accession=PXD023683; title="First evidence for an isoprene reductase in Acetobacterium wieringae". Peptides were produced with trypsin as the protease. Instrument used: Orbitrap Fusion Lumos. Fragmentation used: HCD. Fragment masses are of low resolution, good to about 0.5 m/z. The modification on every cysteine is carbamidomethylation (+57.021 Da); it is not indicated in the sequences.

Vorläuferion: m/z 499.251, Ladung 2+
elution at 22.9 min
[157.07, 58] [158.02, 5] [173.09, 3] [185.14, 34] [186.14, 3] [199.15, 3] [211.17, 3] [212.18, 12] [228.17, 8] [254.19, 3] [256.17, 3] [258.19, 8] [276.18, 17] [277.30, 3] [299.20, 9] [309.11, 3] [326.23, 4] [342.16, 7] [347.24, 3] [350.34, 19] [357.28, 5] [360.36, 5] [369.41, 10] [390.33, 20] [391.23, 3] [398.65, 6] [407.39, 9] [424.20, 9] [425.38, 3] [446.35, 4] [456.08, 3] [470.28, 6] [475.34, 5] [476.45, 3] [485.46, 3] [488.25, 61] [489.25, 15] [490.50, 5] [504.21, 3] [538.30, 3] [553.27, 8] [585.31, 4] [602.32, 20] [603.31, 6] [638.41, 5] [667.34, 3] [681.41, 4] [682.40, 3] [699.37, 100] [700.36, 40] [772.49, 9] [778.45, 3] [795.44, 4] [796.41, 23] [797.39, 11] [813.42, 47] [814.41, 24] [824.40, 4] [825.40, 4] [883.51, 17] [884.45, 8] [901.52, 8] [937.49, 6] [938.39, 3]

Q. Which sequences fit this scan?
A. ALNPNPDEK
Confidence: 0.99

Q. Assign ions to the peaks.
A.
a2	157.07
b2	185.14
y2-H2O	258.19
y2	276.18
b3	299.20
y6²⁺	350.34
y3	391.23
y7²⁺	407.39
y4-H2O	470.28
y4	488.25
y4+i	489.25
y5-NH3	585.31
y5	602.32
y5+i	603.31
y6-H2O	681.41
y6	699.37
y6+i	700.36
y7-H2O	795.44
y7-NH3	796.41
y7-NH3+i	797.39
y7	813.42
y7+i	814.41

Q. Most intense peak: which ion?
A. m/z: 699.37 | Ion: y6 | Description: the last 6 residues (PNPDEK), charge 1+

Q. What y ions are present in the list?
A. y2, y3, y4, y5, y6 and y7.

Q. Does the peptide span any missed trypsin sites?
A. None.

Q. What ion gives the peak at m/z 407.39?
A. The peak at m/z 407.39 belongs to y7²⁺, i.e. the last 7 residues (NPNPDEK), charge 2+.